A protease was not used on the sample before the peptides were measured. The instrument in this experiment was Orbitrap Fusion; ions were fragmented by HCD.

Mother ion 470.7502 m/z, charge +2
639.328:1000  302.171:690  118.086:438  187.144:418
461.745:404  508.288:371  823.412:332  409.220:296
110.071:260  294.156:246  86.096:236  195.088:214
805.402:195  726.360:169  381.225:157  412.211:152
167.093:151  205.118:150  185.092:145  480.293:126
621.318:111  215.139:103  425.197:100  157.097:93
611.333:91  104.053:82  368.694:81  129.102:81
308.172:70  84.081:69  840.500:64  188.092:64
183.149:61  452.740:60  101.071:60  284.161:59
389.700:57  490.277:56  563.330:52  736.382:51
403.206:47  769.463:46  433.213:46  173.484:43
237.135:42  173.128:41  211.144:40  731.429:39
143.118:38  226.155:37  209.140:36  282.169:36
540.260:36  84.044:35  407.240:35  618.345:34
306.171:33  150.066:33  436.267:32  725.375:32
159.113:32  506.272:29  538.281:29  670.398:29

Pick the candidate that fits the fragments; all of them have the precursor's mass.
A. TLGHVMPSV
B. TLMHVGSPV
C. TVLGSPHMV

Final answer: A, TLGHVMPSV.

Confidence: 0.99
Matched peaks: immonium L/I (86.096); immonium M (104.053); immonium H (110.071); y1 (118.086); internal PS-CO (157.097); internal GH-CO (167.093); internal PS (185.092); a2 (187.144); internal GH (195.088); y2 (205.118); internal HV-CO (209.140); b2 (215.139); internal HV (237.135); y3-H2O (284.161); internal GHV (294.156); y3 (302.171); internal LGH (308.172); b7 2+ (368.694); a4 (381.225); b8-H2O 2+ (403.206); internal LGHV (407.240); b4 (409.220); b8 2+ (412.211); internal GHVM (425.197); y4 (433.213); parent-H2O 2+ (461.745); a5 (480.293); b5-H2O (490.277); b5 (508.288); a6 (611.333); b6-H2O (621.318); b6 (639.328); y7 (726.360); b7 (736.382); b8-H2O (805.402); b8 (823.412)